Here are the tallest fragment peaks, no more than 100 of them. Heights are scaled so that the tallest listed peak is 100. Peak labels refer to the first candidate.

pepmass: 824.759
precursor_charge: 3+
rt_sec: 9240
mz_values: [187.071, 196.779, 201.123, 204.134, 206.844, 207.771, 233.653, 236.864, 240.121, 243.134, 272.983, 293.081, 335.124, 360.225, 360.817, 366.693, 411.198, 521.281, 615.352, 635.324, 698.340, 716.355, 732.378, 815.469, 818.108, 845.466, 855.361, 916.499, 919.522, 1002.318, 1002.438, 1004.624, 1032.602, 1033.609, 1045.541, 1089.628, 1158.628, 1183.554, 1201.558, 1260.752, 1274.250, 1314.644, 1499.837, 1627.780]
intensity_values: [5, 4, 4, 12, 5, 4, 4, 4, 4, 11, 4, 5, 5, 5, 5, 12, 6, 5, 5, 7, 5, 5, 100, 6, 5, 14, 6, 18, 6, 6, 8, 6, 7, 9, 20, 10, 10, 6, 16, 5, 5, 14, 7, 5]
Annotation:
  521.28 y4
  635.32 y5 +N
  732.38 y6 +P
  366.69 y6++
  845.47 y7 +L
  916.50 y8 +A
  1045.54 y9 +E
  1158.63 y10 +L
  1201.56 b11
  1314.64 b12 +I
  1183.55 b11-H2O
  187.07 internal EG
  201.12 internal SI
  243.13 internal IE
  411.20 internal PNAQ
Top candidate: AKEESIEVEGEILEALPNAQFR (90%)
PTMs: none | Chemical formula: C108H174N28O38 | Calculated mass: 2471.2544 Da | Backbone bonds with an ion: 8 of 21 | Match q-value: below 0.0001

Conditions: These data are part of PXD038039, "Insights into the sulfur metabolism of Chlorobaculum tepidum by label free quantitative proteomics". The specimen is from Chlorobaculum tepidum TLS. The sample: material: whole cell lysate; time: 20 hours post incubation. Enzyme used for proteolysis: trypsin. Method used for fragmentation: HCD.